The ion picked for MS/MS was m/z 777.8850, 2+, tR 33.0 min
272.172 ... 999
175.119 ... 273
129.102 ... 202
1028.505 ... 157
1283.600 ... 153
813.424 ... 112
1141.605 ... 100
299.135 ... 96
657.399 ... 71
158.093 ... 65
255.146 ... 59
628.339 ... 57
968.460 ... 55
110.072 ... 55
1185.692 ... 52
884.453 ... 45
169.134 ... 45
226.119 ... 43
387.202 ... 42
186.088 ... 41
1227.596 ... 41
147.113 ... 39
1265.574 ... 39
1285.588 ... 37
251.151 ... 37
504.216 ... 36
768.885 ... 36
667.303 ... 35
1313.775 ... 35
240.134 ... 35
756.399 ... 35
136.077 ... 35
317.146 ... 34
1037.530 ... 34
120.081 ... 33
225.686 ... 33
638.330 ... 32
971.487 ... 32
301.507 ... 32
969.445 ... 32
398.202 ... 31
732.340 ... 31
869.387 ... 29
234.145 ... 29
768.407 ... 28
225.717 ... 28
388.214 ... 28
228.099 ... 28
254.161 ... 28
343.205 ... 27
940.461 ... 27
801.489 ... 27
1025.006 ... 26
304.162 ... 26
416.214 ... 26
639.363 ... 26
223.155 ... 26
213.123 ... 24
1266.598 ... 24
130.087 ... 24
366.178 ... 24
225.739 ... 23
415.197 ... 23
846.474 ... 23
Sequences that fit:
- MDKELDHVLSDPR	99%
Modified residues: none | Chemical formula: C65H107N19O23S | Calculated monoisotopic mass: 1553.7508 Da | Intensity explained: 47% | Source protein: TerD family protein (OGH68_08495, A0ABY6I3G0) | Position in protein: 319-331 | Neutral mass: 1553.755 Da | Order not shown by the fragments: M1-E4, L5-H7, L9-S10
Interpreted peaks:
mz,ion
175.119,y1
272.172,y2
387.202,y3
504.216,b4
869.387,b7
968.460,b8
1283.600,b11
158.093,y1-NH3
254.161,y2-H2O
255.146,y2-NH3
1265.574,b11-H2O
940.461,a8
768.885,prec-H2O²⁺
366.178,internal LDH
110.072,imm H

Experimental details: Taxon: Streptomyces peucetius subsp. caesius. Proteolysis was carried out with trypsin. Instrument = Q Exactive HF; fragmentation = HCD.